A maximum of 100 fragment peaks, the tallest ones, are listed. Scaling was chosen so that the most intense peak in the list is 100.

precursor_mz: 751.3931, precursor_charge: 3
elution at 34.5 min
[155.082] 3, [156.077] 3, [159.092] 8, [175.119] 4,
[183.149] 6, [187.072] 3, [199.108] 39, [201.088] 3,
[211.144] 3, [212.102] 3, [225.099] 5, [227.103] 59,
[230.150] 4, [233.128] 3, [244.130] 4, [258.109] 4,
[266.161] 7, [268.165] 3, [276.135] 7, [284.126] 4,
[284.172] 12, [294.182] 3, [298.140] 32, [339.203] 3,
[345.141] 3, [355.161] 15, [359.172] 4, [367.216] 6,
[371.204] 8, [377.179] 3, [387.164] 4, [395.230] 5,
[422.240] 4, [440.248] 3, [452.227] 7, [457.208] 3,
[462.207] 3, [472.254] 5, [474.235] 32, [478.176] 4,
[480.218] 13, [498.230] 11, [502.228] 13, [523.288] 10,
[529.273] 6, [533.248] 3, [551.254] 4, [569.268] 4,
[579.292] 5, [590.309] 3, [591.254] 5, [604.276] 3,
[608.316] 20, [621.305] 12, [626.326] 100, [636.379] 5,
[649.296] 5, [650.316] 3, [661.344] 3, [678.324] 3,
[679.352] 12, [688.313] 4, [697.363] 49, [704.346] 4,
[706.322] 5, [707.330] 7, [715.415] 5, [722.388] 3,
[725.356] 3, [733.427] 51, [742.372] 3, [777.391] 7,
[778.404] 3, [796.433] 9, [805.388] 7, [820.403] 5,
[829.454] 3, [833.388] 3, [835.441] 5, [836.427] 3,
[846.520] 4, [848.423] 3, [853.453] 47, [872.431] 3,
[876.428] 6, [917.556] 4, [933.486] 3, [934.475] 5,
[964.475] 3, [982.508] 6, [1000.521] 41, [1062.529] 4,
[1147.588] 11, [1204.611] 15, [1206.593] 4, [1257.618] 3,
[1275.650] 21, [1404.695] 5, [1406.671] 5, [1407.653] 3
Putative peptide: TKPYGC(+57.02)ILESGEAIPLGATFK
Assignment confidence: very strong, 99%
Modified residues: carbamidomethylation on C6; Calculated mass: 2251.1559 Da; Explained intensity: 19%; Cleavages seen: 14 of 20; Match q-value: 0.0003; Protein's organism: Trichuris suis; Measured neutral mass: 2251.157 Da; Order not fixed by the main ion series: T1-K2, P3-G5, S10-G11, G17-A18, F20-K21
Ion assignments: 230.150 is b2 | 294.182 is y2 | 367.216 is y7^2 | 395.230 is y3 | 472.254 is b4-18 | 523.288 is y5 | 529.273 is b5-18 | 636.379 is y6 | 707.330 is b6 | 715.415 is y7-18 | 733.427 is y7 | 820.403 is b7 | 846.520 is y8 | 853.453 is y16^2 | 917.556 is y9 | 933.486 is b8 | 1062.529 is b9 | 1206.593 is b11 | 1406.671 is b13

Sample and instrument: Species of origin: Trichuris suis. Peptides were generated by digestion with trypsin. The mass spectrometer was Q Exactive.